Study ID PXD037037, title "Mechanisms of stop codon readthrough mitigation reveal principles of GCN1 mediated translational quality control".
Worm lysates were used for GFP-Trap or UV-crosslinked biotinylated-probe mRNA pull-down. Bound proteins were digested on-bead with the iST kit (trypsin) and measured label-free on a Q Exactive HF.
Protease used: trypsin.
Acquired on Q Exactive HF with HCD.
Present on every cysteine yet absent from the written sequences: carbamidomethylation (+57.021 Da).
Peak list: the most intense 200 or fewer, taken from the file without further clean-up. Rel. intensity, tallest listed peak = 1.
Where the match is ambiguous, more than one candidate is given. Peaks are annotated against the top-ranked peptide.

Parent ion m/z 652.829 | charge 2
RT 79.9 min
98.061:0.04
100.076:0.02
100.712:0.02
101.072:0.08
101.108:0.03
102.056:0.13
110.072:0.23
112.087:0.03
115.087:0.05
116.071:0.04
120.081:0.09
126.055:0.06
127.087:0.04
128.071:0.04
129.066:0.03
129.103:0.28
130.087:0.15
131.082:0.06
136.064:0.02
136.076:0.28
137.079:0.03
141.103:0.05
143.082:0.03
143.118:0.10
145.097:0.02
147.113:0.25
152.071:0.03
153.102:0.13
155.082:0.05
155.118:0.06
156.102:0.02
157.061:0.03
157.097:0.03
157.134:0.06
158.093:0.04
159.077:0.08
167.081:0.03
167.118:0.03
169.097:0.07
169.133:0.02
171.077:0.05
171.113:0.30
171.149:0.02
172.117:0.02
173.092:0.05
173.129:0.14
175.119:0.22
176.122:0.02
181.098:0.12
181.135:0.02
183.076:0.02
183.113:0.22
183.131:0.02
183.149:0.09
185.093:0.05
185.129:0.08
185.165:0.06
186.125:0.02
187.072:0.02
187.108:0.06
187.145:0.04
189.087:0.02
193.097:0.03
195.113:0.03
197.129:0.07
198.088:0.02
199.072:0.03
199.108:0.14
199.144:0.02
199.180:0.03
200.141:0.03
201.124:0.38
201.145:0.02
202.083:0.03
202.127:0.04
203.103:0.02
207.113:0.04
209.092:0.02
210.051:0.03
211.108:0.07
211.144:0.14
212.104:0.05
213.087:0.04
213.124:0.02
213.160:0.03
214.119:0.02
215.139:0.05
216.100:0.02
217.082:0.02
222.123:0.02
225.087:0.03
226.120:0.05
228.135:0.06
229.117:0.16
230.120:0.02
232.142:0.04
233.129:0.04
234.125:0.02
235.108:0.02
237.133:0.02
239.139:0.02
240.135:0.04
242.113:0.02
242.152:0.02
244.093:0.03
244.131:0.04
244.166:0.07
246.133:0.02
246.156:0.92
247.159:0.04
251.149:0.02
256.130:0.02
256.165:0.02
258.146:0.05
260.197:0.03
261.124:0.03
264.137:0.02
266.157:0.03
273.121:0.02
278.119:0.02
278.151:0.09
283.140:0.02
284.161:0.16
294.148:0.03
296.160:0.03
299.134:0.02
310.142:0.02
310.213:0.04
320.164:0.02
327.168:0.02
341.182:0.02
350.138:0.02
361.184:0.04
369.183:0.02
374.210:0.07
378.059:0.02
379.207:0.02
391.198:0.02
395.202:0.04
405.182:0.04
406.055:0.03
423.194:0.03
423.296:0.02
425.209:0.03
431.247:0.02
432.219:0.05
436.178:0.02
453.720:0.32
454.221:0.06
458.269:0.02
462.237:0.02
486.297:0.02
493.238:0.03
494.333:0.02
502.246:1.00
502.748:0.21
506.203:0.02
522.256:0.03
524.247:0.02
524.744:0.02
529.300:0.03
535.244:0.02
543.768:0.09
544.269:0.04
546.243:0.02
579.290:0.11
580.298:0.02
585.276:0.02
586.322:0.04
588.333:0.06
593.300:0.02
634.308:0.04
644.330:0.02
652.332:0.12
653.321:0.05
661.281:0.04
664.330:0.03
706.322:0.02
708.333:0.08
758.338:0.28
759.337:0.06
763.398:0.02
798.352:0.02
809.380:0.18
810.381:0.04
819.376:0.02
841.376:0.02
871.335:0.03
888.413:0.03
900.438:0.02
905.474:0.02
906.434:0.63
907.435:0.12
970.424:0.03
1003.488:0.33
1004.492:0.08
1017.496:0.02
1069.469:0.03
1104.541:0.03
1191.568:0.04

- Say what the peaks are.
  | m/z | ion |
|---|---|
| 175.119 | y1 |
| 246.156 | y2 |
| 361.184 | y3 |
| 432.219 | y4 |
| 579.290 | y5 |
| 708.333 | y6 |
| 809.380 | y7 |
| 906.434 | y8 |
| 453.720 | y8^2 |
| 1003.488 | y9 |
| 502.246 | y9^2 |
| 1104.541 | y10 |
| 1191.568 | y11 |
| 201.124 | b2 |
| 158.093 | y1-NH3 |
| 493.238 | y9-H2O^2 |
| 543.768 | y10-H2O^2 |
| 183.113 | b2-H2O |
| 284.161 | b3-H2O |
| 173.129 | a2 |
| 159.077 | internal AD-CO |
| 167.118 | internal PP-CO |
| 171.077 | internal ST-H2O |
| 171.113 | internal TP-CO |
| 181.098 | internal TP-H2O |
| 187.072 | internal AD |
| 189.087 | internal ST |
| 195.113 | internal PP |
| 199.108 | internal TP |
| 278.151 | internal TPP-H2O |
| 296.160 | internal TPP |
| 661.281 | internal PTEFAD |
| 102.056 | imm. E |
| 112.087 | imm. R-NH3 |
| 120.081 | imm. F |
| 172.117 | internal TP-CO 13C |
| 176.122 | y1 13C |
| 202.127 | b2 13C |
| 247.159 | y2 13C |
| 454.221 | y8^2 13C |
| 502.748 | y9^2 13C |
| 544.269 | y10-H2O^2 13C |
| 580.298 | y5 13C |
| 810.381 | y7 13C |
| 907.435 | y8 13C |
| 1004.492 | y9 13C |

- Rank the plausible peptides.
  LSTPPTEFADAR
Confidence: high, 99%
Next best: -

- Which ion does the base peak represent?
  mz=502.246; ion=y9^2; description=the last 9 residues (PPTEFADAR), charge 2+

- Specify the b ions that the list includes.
  b2.

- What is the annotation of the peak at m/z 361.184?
  For m/z 361.184, the assignment is y3: the last 3 residues (DAR), charge 1+.

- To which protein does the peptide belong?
  Protein lilliputian (spat-2, A0A1I6CM95, Caenorhabditis elegans), residues 613 to 624.